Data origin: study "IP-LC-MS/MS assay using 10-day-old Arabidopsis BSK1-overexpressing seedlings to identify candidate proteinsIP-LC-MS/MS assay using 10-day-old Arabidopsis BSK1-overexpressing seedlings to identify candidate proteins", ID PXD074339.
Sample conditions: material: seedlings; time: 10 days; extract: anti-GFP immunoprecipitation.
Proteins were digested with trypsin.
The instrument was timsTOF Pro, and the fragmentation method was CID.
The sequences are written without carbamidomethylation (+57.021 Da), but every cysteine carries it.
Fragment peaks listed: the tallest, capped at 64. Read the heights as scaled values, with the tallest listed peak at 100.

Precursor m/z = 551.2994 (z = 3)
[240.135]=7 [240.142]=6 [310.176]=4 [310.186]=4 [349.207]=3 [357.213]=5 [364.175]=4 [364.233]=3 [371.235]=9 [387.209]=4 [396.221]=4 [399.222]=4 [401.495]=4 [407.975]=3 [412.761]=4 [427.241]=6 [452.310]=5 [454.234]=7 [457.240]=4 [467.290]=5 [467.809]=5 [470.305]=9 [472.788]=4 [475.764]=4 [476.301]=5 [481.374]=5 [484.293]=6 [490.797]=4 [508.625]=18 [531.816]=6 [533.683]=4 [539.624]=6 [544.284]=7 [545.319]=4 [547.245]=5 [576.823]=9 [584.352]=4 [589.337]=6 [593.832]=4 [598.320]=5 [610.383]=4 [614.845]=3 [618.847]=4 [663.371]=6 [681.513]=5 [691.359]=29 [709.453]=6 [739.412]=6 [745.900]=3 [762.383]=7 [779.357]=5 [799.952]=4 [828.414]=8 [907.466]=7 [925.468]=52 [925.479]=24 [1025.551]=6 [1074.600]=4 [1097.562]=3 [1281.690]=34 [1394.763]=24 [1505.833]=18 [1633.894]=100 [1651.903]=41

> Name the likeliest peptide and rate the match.
EKIEKVPHFSFYK
Certainty: 99%

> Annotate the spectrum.
240.14 (b2-18), 310.18 (y2), 364.23 (b6(2+)), 371.24 (b3), 454.23 (y7-18(2+)), 457.24 (y3), 470.31 (int IEKV), 544.28 (y4), 576.82 (y9(2+)), 589.34 (b10-18(2+)), 598.32 (b10(2+)), 691.36 (y5), 779.36 (int PHFSFY), 828.41 (y6), 907.47 (y7-18), 925.47 (y7), 1281.69 (y10), 1394.76 (y11), 1505.83 (y12-17), 1651.90 (p)